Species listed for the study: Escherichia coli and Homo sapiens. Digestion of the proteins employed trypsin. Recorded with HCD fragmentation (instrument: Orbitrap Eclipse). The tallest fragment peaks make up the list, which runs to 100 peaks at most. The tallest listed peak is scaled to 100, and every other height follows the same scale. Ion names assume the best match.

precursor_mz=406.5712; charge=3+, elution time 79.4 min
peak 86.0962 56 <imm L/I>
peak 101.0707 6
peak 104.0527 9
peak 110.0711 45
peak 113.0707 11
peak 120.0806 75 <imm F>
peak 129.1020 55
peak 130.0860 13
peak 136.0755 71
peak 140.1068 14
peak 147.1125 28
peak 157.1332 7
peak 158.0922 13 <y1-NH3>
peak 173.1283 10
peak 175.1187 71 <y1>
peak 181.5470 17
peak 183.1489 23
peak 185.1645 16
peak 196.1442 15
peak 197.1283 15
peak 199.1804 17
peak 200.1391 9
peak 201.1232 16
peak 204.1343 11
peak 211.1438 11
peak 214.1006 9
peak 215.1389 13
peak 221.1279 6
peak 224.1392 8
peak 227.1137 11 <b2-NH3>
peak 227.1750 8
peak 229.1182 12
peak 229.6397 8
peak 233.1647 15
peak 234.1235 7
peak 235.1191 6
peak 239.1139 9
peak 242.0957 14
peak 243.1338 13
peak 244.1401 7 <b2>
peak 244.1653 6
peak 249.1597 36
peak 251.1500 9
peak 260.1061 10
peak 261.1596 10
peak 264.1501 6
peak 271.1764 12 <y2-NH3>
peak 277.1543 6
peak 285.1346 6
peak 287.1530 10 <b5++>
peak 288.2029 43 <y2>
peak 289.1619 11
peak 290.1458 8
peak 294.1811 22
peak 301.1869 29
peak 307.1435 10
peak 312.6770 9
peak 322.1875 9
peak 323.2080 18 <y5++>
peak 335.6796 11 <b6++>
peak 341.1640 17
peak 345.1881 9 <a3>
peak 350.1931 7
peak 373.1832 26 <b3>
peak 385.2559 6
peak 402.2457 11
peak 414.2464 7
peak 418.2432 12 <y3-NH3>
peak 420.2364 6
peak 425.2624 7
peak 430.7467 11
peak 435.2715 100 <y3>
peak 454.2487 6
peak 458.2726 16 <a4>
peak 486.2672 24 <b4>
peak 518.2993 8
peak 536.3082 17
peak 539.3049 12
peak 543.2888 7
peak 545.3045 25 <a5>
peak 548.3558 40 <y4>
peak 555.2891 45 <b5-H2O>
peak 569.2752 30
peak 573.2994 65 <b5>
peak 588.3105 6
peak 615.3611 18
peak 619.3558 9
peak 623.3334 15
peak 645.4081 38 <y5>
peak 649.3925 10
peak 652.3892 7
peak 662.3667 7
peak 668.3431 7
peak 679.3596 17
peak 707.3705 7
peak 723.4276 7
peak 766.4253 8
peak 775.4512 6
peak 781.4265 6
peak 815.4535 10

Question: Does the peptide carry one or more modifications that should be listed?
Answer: Negative.

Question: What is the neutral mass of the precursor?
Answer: 1216.692 Da, the result of (m/z minus 1.00728) times 3.

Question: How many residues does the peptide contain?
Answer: The peptide has 10 residues.

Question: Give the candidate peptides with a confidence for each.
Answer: SRELSPLFLR (almost certain)

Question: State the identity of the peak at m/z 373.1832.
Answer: m/z 373.1832 represents b3, namely the first 3 residues (SRE), charge 1+.

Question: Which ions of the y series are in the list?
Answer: y1, y2, y3, y4 and y5.

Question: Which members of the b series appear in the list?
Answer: b2, b3, b4, b5 and b6.